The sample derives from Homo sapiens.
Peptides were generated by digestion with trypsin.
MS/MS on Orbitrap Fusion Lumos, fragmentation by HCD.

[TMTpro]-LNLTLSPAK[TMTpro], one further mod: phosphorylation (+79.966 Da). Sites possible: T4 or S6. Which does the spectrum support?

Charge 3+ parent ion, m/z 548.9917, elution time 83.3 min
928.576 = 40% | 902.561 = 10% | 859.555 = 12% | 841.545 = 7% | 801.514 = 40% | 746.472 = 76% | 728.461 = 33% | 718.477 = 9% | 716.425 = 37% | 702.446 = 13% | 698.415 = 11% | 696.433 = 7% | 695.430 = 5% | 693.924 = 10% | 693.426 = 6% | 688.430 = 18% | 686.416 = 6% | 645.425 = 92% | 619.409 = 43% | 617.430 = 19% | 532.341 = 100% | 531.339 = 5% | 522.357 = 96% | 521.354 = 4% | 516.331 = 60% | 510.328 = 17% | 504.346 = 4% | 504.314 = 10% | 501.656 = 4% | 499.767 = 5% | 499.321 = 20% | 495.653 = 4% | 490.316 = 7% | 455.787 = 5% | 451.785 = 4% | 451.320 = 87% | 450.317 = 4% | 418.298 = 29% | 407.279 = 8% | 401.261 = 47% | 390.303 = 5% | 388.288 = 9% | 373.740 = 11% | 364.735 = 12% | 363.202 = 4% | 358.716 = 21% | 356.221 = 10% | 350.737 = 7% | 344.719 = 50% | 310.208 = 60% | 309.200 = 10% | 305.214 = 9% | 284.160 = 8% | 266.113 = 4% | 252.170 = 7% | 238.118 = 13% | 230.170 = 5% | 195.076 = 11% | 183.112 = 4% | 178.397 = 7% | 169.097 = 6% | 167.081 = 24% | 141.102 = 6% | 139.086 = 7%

The site that agrees with b4 at 746.472 and b5 at 859.555 is S6 and not T4. Site assignment: S6 ([TMTpro]-LNLTLS[Phospho]PAK[TMTpro]).

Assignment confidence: 99%
Marked peaks: 141.102 int(PA-CO) | 169.097 int(PA) | 305.214 tag ion | 310.208 y3(2+) | 344.719 y4-H3PO4(2+) | 390.303 a1 | 401.261 y5-H3PO4(2+) | 418.298 b1 | 451.320 y1 | 451.785 y6-H3PO4(2+) | 504.346 a2 | 516.331 precursor-H3PO4(3+) | 522.357 y2 | 532.341 b2 | 617.430 a3 | 619.409 y3 | 645.425 b3 | 688.430 y4-H3PO4 | 718.477 a4 | 728.461 b4-H2O | 746.472 b4 | 801.514 y5-H3PO4 | 841.545 b5-H2O | 859.555 b5 | 902.561 y6-H3PO4 | 928.576 b6-H3PO4